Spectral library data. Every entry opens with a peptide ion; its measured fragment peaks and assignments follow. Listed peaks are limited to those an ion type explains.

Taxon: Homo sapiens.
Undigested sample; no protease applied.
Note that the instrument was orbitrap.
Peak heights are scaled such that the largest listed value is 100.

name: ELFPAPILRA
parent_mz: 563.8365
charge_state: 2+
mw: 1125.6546
msms:
- [84.046, 1, "E-18 immonium"]
- [86.097, 20, "L/I immonium"]
- [102.056, 1, "a(1)"]
- [120.081, 63, "F immonium"]
- [141.102, 9, "internal PA-28"]
- [169.098, 14, "internal PA"]
- [215.140, 43, "a(2)"]
- [217.134, 2, "internal FP-28"]
- [225.123, 6, "b(2)-18"]
- [243.134, 32, "b(2)"]
- [245.129, 4, "internal FP"]
- [285.192, 3, "y(5)^2"]
- [316.164, 2, "internal FPA"]
- [369.235, 2, "y(7)^2"]
- [390.202, 1, "b(3)"]
- [472.325, 2, "y(4)"]
- [552.350, 2, "y(5)-17"]
- [569.378, 43, "y(5)"]
- [640.415, 12, "y(6)"]
- [737.468, 100, "y(7)"]
- [884.530, 13, "y(8)"]
Probability: 0.99

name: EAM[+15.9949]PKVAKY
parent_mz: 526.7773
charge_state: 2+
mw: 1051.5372
msms:
- [84.045, 21, "E-18 immonium"]
- [84.082, 61, "K-17 immonium"]
- [102.056, 15, "a(1)"]
- [136.076, 100, "Y immonium"]
- [173.093, 20, "a(2)"]
- [182.082, 66, "y(1)"]
- [201.088, 24, "b(2)"]
- [299.208, 5, "internal KVA"]
- [310.178, 19, "y(2)"]
- [325.224, 14, "internal PKV"]
- [330.113, 36, "b(3)-18"]
- [348.123, 17, "b(3)"]
- [381.211, 7, "y(3)"]
- [396.262, 29, "internal PKVA"]
- [480.285, 7, "y(4)"]
- [524.356, 48, "internal PKVAK"]
- [608.376, 4, "y(5)"]
- [654.327, 10, "b(6)-18"]
- [672.342, 4, "b(6)"]
- [705.429, 75, "y(6)"]
- [725.365, 35, "b(7)-18"]
- [743.377, 14, "b(7)"]
- [871.483, 7, "b(8)"]
- [1052.551, 14, "p"]
Probability: 0.99